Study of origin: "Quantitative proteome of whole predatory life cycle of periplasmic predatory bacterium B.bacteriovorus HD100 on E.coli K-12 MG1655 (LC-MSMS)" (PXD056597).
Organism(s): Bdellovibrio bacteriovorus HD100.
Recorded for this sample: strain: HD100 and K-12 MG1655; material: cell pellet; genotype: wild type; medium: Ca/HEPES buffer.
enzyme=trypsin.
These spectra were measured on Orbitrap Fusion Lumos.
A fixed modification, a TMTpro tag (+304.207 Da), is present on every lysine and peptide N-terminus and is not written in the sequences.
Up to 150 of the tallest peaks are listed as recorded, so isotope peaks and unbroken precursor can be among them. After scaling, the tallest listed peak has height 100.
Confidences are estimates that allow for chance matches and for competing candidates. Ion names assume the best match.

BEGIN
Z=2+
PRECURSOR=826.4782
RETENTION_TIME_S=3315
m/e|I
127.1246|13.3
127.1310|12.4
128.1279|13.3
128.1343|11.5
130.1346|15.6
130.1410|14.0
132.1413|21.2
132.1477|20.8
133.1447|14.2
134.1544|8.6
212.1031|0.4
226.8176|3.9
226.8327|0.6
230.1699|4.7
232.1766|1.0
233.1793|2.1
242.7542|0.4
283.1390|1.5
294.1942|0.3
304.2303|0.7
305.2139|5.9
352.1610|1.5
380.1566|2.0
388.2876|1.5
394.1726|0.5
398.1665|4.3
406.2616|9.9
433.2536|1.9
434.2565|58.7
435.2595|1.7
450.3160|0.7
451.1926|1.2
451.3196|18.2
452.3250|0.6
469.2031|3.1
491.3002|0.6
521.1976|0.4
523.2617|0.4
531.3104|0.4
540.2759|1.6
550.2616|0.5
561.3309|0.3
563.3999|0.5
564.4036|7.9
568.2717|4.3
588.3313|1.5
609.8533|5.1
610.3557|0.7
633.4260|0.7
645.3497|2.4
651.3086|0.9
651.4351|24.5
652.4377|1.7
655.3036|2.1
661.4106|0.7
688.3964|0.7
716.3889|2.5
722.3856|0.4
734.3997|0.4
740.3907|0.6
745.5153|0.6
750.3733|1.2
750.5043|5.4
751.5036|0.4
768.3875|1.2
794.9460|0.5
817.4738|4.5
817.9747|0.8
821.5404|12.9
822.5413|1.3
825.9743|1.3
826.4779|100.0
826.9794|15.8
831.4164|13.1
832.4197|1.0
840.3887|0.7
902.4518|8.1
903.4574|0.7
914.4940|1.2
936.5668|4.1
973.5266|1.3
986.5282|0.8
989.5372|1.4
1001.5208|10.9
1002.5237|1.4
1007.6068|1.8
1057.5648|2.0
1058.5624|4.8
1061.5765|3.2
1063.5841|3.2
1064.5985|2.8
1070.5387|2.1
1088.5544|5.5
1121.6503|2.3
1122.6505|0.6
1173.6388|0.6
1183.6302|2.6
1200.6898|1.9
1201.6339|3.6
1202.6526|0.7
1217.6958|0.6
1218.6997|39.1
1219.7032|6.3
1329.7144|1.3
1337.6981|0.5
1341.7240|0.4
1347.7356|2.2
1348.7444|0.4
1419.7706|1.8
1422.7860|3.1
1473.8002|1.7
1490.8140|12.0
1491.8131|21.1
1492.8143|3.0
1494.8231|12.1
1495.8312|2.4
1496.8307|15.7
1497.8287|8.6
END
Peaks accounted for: {"127.12": "tag reporter", "127.13": "tag reporter", "128.13": "tag reporter", "128.13": "tag reporter", "130.13": "tag reporter", "130.14": "tag reporter", "132.14": "tag reporter", "132.15": "tag reporter", "133.14": "tag reporter", "134.15": "tag reporter", "212.10": "int. PGG", "283.14": "int. PGGA", "305.21": "cleaved tag", "398.17": "int. PGGAD", "406.26": "a1", "434.26": "b1", "435.26": "b1 isotope", "451.32": "y1", "452.33": "y1 isotope", "469.20": "int. PGGADA", "531.31": "b2", "561.33": "y9 2+", "564.40": "y2", "588.33": "b3", "609.85": "y10 2+", "610.36": "y10 2+ isotope", "633.43": "y3-H2O", "645.35": "b4", "651.44": "y3", "652.44": "y3 isotope", "688.40": "a5", "716.39": "b5", "750.50": "y4", "751.50": "y4 isotope", "817.47": "prec-H2O 2+", "817.97": "prec-H2O 2+ isotope", "821.54": "y5", "822.54": "y5 isotope", "826.48": "prec 2+", "826.98": "prec 2+ isotope", "831.42": "b6", "832.42": "b6 isotope", "902.45": "b7", "903.46": "b7 isotope", "936.57": "y6", "973.53": "a8", "1001.52": "b8", "1002.52": "b8 isotope", "1007.61": "y7", "1070.54": "b9-H2O", "1088.55": "b9", "1121.65": "y9", "1122.65": "y9 isotope", "1173.64": "a10", "1183.63": "b10-H2O", "1200.69": "y10-H2O", "1201.63": "b10", "1218.70": "y10", "1219.70": "y10 isotope"}
Peptide candidates:
1) EPGGADAVSLK [firm, 99%]
Mass error: -1.2 ppm | Matched intensity: 79% | Bond coverage: 10 of 10 | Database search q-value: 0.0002 | Protein: Putative membrane protein with protease subunit (Bd2675, Q6MJU3) | Location: 254-264 | Precursor neutral mass: 1650.942 Da